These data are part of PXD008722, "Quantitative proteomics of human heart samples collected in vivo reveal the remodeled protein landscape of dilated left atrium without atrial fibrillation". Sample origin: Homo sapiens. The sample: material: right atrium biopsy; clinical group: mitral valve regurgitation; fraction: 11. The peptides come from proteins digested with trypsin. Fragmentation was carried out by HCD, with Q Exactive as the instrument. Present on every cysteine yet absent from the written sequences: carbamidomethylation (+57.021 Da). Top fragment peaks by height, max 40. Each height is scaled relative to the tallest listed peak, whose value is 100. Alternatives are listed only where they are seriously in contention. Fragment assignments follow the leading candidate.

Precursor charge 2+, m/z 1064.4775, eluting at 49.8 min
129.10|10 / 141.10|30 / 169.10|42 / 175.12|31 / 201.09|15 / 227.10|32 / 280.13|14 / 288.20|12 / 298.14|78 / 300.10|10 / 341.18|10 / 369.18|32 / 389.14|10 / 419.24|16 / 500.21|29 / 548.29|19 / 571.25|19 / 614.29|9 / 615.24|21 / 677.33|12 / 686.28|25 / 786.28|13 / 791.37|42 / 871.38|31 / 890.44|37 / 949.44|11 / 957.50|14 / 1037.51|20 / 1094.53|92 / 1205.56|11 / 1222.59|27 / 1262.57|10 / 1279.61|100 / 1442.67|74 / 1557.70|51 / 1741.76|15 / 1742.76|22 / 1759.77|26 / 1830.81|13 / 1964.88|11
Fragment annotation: 141.10 -> a2; 169.10 -> b2; 175.12 -> y1; 201.09 -> internal EA; 227.10 -> internal PE; 280.13 -> b3-H2O; 288.20 -> y2; 298.14 -> b3; 341.18 -> a4; 369.18 -> b4; 389.14 -> internal AW(+15.99)D; 419.24 -> y3; 500.21 -> internal PEAW(+15.99); 548.29 -> y4; 571.25 -> b5; 615.24 -> internal PEAW(+15.99)D; 677.33 -> y5; 686.28 -> b6; 791.37 -> y6; 871.38 -> y14-H2O²⁺; 890.44 -> y7; 1037.51 -> y8; 1094.53 -> y9; 1205.56 -> y10-NH3; 1222.59 -> y10; 1262.57 -> y11-NH3; 1279.61 -> y11; 1442.67 -> y12; 1557.70 -> y13; 1741.76 -> y14-H2O; 1742.76 -> y14-H2O M+1; 1759.77 -> y14; 1830.81 -> y15
Rank 1: APEAW(+15.99)DYGQGFVNEEMIR
Reliability: good, 90%
Could also be: -
Theoretical neutral mass: 2126.9368 Da
Mass error: +1.7 ppm
Matched intensity: 93%
Backbone bonds with an ion: 16 of 17
Organism: Homo sapiens
Neutral mass: 2126.940 Da
Stretches of unproven order: A1-P2